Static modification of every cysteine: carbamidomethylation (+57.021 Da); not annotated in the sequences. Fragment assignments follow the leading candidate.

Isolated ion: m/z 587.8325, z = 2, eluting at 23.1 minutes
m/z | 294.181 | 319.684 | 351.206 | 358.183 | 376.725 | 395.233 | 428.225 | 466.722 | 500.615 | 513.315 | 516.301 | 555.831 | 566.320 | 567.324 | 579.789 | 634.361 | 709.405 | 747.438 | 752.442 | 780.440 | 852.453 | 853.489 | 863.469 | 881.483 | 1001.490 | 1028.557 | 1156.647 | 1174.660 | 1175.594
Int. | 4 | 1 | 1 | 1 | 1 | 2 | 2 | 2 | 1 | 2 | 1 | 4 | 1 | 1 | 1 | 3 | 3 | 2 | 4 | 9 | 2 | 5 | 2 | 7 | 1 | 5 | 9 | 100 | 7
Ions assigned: 294.181 y2 | 395.233 y3 | 634.361 y6 | 747.438 y7 | 428.225 b4 | 319.684 b6++ | 709.405 b7 | 780.440 b8 | 881.483 b9 | 1028.557 b10 | 863.469 b9-H2O | 752.442 a8 | 853.489 a9 | 1174.660 prec
Rank 1: VGDRLPAATFK
Estimated confidence: confident, 99%
Modifications: none | Chemical formula: C53H87N15O15 | Monoisotopic mass: 1173.6506 Da | Precursor mass error: -0.1 ppm | Matched intensity: 81% | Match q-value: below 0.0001 | Protein match: Glutathione-dependent peroxiredoxin (BruAb1_0500, Q57EP3) | Neutral mass: 1173.650 Da | Residues the ladder does not order: V1-R4

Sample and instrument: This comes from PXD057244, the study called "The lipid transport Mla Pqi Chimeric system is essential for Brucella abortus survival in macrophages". Sample organism: Brucella abortus. The study characterises Mpc, a lipid transport complex with homology to the Mla and Pqi systems, in Brucella abortus, looking at its roles in envelope stress tolerance, macrophage survival and outer membrane vesicle lipid composition. This proteomics dataset is a Strep-tag pull-down of MpcA from a strain carrying chromosomal MpcA-StrepTag, used to identify its interaction partners. Recorded for this sample: material: cell lysate; extract: Strep-tag affinity pull-down of MpcA (MagStrep XT beads). Protease used: trypsin. The experiment used timsTOF Pro as its mass spectrometer.